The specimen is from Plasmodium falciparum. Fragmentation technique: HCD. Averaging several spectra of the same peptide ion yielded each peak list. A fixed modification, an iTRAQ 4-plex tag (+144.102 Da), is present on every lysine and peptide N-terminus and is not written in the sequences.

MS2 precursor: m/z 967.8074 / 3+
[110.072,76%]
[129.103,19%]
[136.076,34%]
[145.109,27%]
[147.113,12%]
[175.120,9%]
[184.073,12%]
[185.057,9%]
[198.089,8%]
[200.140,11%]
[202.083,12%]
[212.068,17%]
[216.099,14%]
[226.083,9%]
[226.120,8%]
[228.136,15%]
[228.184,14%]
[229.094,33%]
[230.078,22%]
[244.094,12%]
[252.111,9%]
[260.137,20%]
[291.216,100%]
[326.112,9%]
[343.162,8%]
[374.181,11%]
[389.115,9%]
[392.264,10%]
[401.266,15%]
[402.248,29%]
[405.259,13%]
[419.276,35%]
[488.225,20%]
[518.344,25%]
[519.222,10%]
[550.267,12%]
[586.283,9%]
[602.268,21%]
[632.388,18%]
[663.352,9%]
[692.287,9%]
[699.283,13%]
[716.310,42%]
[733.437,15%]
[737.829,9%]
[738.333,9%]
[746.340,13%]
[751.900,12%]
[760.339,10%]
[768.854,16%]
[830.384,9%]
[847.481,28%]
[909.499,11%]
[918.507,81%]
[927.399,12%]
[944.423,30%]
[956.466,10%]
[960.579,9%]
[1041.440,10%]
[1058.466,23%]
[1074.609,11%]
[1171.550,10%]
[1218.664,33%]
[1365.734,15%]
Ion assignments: {"y1": 291.216, "y2": 419.276, "y3": 518.344, "y4": 632.388, "y5": 733.437, "y6": 847.481, "y8": 1074.609, "y10": 1218.664, "y11": 1365.734, "y12 2+": 751.900, "b1": 260.137, "b2": 374.181, "b3": 488.225, "b4": 602.268, "b5": 716.310, "b7": 944.423, "b8": 1058.466, "b9": 1171.550, "b12 2+": 768.854, "y2-H2O": 401.266, "y2-NH3": 402.248, "b5-NH3": 699.283, "b7-NH3": 927.399, "b8-NH3": 1041.440, "b12-NH3 2+": 760.339, "internal SN-H2O": 184.073, "internal NT-H2O": 198.089, "internal NI-CO": 200.140, "internal SN": 202.083, "internal NT": 216.099, "internal NI": 228.136, "internal NN": 229.094, "internal DN": 230.078, "internal NH": 252.111, "internal NID": 343.162, "Imm-H": 110.072, "whole tag": 145.109}
Putative IDs:
#1 DNNNNIDNLNNHFGSNINTNVQK - 99%
Monoisotopic mass: 2900.4005 Da | Matched intensity: 68% | Order not shown by the fragments: I6-D7, G14-S15, N16-I17